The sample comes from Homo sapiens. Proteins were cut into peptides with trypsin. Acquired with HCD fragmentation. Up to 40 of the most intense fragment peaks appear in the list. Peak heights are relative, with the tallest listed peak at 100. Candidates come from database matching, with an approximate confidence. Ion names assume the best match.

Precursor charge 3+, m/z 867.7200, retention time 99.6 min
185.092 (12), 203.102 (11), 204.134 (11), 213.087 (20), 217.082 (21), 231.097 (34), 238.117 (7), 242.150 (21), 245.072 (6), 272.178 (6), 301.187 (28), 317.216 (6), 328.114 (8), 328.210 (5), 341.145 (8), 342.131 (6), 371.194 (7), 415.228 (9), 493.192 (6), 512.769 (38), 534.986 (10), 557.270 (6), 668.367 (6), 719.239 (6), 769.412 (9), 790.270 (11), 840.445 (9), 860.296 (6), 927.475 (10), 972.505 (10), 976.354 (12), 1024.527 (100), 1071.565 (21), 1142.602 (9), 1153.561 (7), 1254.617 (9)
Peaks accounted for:
204.134,y2
317.216,y3
668.367,y6
769.412,y7
840.445,y8
927.475,y9
1024.527,y10
512.769,y10++
1153.561,y11
1254.617,y12
217.082,b2
719.239,b6
790.270,b7
976.354,b8
328.114,b3-H2O
185.092,int. PS
203.102,int. TE-CO
213.087,int. TE-H2O
231.097,int. TE
242.150,int. IQ
371.194,int. IQE
557.270,int. WIQE
Peptide call: DTEDEEAWIQETEPSATSTYLGK selected as M+1 (confidence 75%); else DTEDEEAWIQ[Deamidated]ETEPSATSTYLGK (confidence 15%)
The extra dalton could be deamidation or an isotope peak.
From protein: Spectrin alpha chain, erythrocytic 1 (SPTA1, P02549)
Measured neutral mass: 2600.138 Da (M+1 peak)